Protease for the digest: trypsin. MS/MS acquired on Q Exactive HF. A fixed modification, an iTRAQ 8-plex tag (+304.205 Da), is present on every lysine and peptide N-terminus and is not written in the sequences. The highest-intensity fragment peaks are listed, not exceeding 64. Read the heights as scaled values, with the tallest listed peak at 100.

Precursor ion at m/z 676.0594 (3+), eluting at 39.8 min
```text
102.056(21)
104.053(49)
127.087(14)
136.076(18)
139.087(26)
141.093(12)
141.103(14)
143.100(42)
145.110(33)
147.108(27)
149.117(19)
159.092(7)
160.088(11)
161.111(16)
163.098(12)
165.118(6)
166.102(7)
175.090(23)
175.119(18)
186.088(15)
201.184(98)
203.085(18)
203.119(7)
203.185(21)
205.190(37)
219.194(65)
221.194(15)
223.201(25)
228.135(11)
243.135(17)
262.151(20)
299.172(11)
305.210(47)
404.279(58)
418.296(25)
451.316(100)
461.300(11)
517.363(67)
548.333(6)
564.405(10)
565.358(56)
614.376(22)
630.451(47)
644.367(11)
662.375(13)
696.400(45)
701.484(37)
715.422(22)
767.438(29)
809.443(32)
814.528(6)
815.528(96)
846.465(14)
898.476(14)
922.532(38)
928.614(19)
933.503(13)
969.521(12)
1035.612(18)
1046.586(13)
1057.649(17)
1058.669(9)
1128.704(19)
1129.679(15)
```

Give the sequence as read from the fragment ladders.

The neutral mass of the precursor (m/z 676.0594, 3+) is 2025.156 Da.

y series from the C-terminal end, starting value H2O + H+ (19.018):
y1 451.316: +432.298 = K(+304.21)
y2 565.358: +114.042 = N
y3 696.400: +131.042 = M
y4 767.438: +71.038 = A
y5 898.476: +131.038 = M
y6 969.521: +71.045 = A
Intact peptide (MH+) less the final y ion: 1056.64 = a gap (residues unknown)

Stepping through the b ions from the N-terminus, beginning from a proton (1.007):
b1 404.279: +403.272 = V with the terminal +304.21
b2 517.363: +113.084 = L/I
b3 630.451: +113.088 = L/I
b4 701.484: +71.033 = A
b5 815.528: +114.044 = N
b6 928.614: +113.086 = L/I
b7 1057.649: +129.035 = E
b8 1128.704: +71.055 = A

The matched peptide is VILANLEAMAMNK, calculated mass 2025.158 Da. The mass differences alone cannot distinguish L from I.

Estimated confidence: very high, 99%
Fragment ions:
102.056  imm(E)
104.053  imm(M)
299.172  int(LAN)
305.210  whole tag
404.279  b1
451.316  y1
517.363  b2
548.333  y2-NH3
565.358  y2
630.451  b3
696.400  y3
701.484  b4
767.438  y4
815.528  b5
898.476  y5
928.614  b6
969.521  y6
1057.649  b7
1128.704  b8